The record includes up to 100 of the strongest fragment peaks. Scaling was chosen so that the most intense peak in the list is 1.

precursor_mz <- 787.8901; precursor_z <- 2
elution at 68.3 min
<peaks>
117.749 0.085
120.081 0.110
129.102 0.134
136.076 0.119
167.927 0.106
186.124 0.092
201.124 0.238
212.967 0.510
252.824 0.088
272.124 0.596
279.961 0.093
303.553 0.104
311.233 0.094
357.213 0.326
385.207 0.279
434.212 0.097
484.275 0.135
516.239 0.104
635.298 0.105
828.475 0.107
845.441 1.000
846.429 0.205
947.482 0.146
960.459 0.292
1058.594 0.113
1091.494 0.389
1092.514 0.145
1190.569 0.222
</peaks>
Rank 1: GVDIVMDPLGGSDTAK (high)
PTMs: none; Molecular formula: C66H111N17O25S; Monoisotopic mass: 1573.7658 Da; Error: -0.1 ppm; Precursor neutral mass: 1573.766 Da; Order taken from the database: G1-D3, P8-L9, G10-K16
Fragment assignments:
- 845.44: y9
- 272.12: b3
- 1091.49: y11
- 357.21: a4
- 960.46: y10
- 385.21: b4
- 201.12: y2-NH3
- 1190.57: y12
- 484.28: b5
- 129.10: a2
- 635.30: y7

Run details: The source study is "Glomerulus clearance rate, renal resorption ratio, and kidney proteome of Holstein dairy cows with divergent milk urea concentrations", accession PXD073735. Species of origin: Bos taurus. Conditions of this sample: strain: German Holstein; material: kidney cortex and medulla; medium: total mixed ration, 15% crude protein. Proteins were digested with trypsin. For these measurements the instrument was Q Exactive HF.